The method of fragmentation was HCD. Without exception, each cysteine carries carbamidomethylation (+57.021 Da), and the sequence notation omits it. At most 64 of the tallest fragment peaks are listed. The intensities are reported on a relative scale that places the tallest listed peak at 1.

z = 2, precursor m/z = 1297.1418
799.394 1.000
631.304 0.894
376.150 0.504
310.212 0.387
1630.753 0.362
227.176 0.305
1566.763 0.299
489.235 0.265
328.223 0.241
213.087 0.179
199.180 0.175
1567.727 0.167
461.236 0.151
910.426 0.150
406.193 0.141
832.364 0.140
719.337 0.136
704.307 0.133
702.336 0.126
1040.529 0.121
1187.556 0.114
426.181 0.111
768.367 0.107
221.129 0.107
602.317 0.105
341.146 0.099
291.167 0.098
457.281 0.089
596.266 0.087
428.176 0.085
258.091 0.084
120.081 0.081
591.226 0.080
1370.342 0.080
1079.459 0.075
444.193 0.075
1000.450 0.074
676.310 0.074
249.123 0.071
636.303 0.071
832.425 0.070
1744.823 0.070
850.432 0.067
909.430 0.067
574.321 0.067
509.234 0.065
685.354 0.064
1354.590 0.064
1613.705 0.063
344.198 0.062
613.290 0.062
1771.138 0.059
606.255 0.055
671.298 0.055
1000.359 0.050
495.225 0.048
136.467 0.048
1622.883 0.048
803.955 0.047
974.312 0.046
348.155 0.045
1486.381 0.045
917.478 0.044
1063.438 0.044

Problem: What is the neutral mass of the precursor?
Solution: The neutral mass is 2592.269 Da, from (m/z − 1.00728) × 2.

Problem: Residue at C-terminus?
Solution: Lysine, i.e. K.

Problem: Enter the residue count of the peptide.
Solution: Residues: 23.

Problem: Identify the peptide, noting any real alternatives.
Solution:
1. LLTFPDYLPCSVM[+15.9949]LQPAPQDSGK: 99%

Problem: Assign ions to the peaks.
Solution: 120.081 Imm-F | 199.180 a(2) | 213.087 int PD | 221.129 int TF-CO | 227.176 b(2) | 249.123 int TF | 258.091 int PC | 291.167 y(3) | 310.212 b(3)-H2O | 328.223 b(3) | 341.146 int PQD | 376.150 int PDY | 406.193 y(4) | 428.176 int PQDS | 444.193 int PCSV | 457.281 b(4)-H2O | 489.235 int PDYL | 509.234 int PAPQD | 591.226 int PCSVM[+15.9949] | 596.266 int PAPQDS | 613.290 y(6)-H2O | 631.304 y(6) | 702.336 y(7) | 704.307 int PCSVM[+15.9949]L | 799.394 y(8) | 832.425 b(7)-H2O | 850.432 b(7) | 910.426 y(9)-NH3 | 1040.529 y(10) | 1566.763 y(15)-CH4SO | 1630.753 y(15)

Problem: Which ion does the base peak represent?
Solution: For m/z 799.394, the assignment is y(8): the last 8 residues (PAPQDSGK), charge 1+.

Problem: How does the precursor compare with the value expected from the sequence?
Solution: Against the calculated m/z of 1297.1375, the error is +3.3 ppm.